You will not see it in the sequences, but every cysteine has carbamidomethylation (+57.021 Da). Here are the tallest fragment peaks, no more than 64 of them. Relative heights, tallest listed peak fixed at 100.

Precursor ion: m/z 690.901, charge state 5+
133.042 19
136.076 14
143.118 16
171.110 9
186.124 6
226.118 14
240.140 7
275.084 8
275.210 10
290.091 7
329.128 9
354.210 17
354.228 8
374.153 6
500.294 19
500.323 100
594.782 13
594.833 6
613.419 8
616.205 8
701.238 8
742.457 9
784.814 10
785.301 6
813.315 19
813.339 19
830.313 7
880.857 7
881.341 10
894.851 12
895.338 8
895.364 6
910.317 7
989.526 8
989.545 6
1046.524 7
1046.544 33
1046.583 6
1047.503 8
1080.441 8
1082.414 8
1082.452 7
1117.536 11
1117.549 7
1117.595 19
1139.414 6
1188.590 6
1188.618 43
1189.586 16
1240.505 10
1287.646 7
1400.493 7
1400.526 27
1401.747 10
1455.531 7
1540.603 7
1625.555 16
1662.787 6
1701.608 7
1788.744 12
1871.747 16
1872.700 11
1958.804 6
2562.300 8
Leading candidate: AVCCSDHLHCCPAGYTCNVAAGSCEIPQKK, confident, 99%
Modified residues: only the fixed ones
Molecular formula: C139H220N44O47S6
Bonds covered: 18 of 29
Protein match: Granulin L homeolog precursor (grn.L, Q802C1)
Location: 834-863
Organism: Xenopus laevis
Assignments: imm. C(cam) = 133.042, imm. Y = 136.076, a2 = 143.118, b2 = 171.110, int PQ = 226.118, int CN = 275.084, y2 = 275.210, int CPA = 329.128, int CNV = 374.153, y4 = 500.323, y11^2+ = 594.782, y5 = 613.419, y6 = 742.457, b13^2+ = 784.814, b14^2+ = 813.315, b7 = 830.313, b15^2+ = 894.851, b15^2+ isotope = 895.338, b15^2+ isotope = 895.364, y8 = 989.526, y9 = 1046.524, b9 = 1080.441, b18^2+ = 1082.414, y10 = 1117.549, y11 = 1188.618, b10 = 1240.505, y12 = 1287.646, b11 = 1400.493, y13 = 1401.747, b14 = 1625.555, y15 = 1662.787, b15 = 1788.744, b16-H2O = 1871.747

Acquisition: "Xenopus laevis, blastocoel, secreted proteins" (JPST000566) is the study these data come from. Source species: Xenopus laevis. Protease: trypsin.